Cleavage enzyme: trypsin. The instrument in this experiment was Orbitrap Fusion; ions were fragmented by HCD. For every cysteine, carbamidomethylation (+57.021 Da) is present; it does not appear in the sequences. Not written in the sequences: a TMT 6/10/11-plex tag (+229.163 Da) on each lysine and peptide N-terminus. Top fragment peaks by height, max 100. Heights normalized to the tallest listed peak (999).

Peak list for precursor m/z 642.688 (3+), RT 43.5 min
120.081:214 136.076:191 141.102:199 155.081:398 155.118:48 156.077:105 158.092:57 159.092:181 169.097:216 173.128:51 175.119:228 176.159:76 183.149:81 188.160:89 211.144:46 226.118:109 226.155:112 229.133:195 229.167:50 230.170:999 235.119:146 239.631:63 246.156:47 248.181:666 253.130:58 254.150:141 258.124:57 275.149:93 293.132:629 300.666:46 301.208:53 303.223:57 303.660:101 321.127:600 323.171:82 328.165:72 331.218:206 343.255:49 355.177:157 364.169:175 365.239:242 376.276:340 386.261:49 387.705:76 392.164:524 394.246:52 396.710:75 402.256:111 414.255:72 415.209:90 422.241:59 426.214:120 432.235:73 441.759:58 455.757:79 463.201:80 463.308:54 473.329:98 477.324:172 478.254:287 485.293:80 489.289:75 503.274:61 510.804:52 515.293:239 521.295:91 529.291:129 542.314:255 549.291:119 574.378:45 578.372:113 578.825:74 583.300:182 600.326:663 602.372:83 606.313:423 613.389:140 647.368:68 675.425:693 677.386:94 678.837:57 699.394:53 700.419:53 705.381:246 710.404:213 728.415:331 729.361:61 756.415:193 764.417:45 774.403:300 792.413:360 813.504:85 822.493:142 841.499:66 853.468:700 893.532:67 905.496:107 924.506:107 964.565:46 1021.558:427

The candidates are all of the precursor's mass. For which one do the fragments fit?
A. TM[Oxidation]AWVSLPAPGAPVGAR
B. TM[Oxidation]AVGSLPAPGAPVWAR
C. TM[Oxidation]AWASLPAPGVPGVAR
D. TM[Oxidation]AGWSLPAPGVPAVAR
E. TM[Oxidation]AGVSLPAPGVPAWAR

Final answer: E, TM[Oxidation]AGVSLPAPGVPAWAR. The b and y ion matches total 5 for A, 14 for B, 5 for C, 6 for D and 18 for E.

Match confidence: 99%
Labelled peaks: y1+ 175.119 | y2+ 246.156 | y3+ 432.235 | y4+ 503.274 | y5+ 600.326 | y5++ 300.666 | y6+ 699.394 | y7+ 756.415 | y8+ 853.468 | y9+ 924.506 | y10+ 1021.558 | b1+ 331.218 | b2+ 478.254 | b3+ 549.291 | b4+ 606.313 | b5+ 705.381 | b6+ 792.413 | b7+ 905.496 | y1-NH3+ 158.092 | y3-NH3+ 415.209 | y5-NH3+ 583.300 | b2-CH4SO+ 414.255 | b3-CH4SO+ 485.293 | b4-CH4SO+ 542.314 | b6-CH4SO+ 728.415 | b6-H2O+ 774.403 | b7-CH4SO+ 841.499 | a1+ 303.223 | a3+ 521.295 | a5+ 677.386 | a6+ 764.417 | internal APG 226.118 | internal PGV 254.150 | internal PAPG 323.171 | internal PAW 355.177 | internal PAPGV 422.241 | internal PAWA 426.214 | Imm-W 159.092 | intact tag 230.170